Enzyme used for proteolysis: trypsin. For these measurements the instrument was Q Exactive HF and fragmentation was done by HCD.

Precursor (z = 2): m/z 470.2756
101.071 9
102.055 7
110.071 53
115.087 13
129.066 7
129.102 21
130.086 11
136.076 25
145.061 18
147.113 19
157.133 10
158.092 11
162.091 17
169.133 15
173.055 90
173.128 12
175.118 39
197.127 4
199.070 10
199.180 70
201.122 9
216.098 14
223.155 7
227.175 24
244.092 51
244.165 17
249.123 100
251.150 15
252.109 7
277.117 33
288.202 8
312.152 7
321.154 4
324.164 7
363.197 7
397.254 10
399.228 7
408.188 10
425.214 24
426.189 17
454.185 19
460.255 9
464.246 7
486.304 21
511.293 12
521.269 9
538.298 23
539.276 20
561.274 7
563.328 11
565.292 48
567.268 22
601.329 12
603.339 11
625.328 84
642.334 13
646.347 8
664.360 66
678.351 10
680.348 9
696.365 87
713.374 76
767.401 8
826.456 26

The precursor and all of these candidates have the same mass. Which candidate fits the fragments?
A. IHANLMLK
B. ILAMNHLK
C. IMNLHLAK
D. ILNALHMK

(B)
Matched b and y ions per candidate: 4 for A, 8 for B, 2 for C and 4 for D.

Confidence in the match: confident, 99%
Fragment annotation:
y1+ 147.113
y3+ 397.254
y4+ 511.293
y5+ 642.334
y6+ 713.374
y7+ 826.456
b2+ 227.175
b6+ 680.348
y1-H2O+ 129.102
y1-NH3+ 130.086
a2+ 199.180
int. AMNH 454.185
imm(H) 110.071